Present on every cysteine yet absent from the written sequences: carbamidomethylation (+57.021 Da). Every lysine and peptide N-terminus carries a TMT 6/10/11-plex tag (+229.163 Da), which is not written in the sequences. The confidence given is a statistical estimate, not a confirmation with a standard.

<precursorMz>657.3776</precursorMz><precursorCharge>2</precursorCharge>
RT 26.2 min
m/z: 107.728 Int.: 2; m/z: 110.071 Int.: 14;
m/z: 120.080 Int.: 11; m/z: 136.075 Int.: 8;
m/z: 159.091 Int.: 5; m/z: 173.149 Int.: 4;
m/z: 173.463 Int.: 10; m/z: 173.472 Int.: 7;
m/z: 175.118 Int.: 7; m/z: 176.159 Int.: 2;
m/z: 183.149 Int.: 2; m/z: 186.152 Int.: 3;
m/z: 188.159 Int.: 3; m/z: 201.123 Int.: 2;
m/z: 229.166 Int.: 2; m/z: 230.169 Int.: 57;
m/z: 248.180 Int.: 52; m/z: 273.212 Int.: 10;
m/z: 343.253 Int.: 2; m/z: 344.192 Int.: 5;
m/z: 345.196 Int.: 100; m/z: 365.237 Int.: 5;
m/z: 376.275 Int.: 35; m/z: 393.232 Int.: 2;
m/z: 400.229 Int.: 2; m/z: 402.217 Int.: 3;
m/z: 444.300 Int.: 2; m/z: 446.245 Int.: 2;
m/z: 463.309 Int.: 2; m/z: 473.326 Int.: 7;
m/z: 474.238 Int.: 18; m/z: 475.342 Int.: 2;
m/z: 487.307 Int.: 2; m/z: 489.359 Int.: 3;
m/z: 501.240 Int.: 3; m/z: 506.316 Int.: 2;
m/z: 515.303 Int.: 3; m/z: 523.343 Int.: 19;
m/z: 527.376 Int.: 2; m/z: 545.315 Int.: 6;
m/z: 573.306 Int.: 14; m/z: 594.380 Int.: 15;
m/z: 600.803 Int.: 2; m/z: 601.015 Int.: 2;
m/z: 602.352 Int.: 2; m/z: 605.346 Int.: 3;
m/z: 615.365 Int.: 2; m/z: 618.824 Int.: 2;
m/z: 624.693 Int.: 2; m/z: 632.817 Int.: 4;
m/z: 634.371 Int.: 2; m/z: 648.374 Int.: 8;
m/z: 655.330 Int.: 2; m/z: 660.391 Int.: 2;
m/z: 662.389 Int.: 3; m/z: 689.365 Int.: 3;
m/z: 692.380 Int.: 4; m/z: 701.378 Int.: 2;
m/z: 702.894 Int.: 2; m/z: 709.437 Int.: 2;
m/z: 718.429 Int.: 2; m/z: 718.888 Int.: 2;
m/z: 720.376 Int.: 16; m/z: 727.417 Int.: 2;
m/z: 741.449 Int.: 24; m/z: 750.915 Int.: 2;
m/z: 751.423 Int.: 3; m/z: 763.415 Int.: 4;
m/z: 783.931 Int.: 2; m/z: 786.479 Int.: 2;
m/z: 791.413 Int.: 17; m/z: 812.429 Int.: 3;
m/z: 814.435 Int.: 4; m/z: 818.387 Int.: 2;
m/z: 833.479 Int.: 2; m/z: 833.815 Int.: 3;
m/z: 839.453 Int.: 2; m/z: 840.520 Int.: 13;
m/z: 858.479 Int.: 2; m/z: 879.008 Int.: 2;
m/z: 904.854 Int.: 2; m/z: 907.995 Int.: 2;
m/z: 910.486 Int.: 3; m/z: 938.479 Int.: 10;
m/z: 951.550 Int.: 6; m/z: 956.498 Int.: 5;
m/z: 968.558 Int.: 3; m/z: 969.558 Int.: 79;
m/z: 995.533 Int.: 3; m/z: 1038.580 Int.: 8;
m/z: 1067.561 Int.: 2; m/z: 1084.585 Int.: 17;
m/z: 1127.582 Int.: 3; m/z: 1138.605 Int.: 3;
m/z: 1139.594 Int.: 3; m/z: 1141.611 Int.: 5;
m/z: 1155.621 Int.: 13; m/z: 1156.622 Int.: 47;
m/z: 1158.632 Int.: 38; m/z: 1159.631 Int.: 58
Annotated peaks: 376.275 y1 +K | 523.343 y2 +F | 594.380 y3 +A | 741.449 y4 +F | 840.520 y5 +V | 969.558 y6 +E | 345.196 b1 +N(deam) | 474.238 b2 +E | 573.306 b3 +V | 720.376 b4 +F | 791.413 b5 +A | 938.479 b6 +F | 506.316 y2-NH3 | 951.550 y6-H2O | 446.245 a2 | 545.315 a3 | 692.380 a4 | 763.415 a5 | 910.486 a6 | 648.374 parent-H2O^2 | 120.080 immonium F | 230.169 cleaved tag
Proposed peptide: N(deam)EVFAFK, 99%
Modifications: deamidation on N1
Molecular formula: C57[13C]8H98N10[15N]2O16
Share of listed intensity explained: 50%
Cleavages seen: 6 of 6
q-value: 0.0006
Source protein: glutamine--fructose-6-phosphate transaminase (isomerizing) (CTHT_0003740, G0RZP9)
Residues: 97-103
Protein's organism: Chaetomium thermophilum
Observed mass: 1312.741 Da
Residues the ladder does not order: none

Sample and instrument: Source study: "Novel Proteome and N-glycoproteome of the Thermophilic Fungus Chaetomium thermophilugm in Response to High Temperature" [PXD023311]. The sample was sourced from Thermochaetoides thermophila. Experimental condition: strain: CGMCC 3.17990; material: mycelium; medium: CCM medium; time: 3 days growth; temperature: 30, 50 and 55 °C mixed in one TMT set; fraction: 17. Enzyme: trypsin. Instrument: Q Exactive Plus, HCD.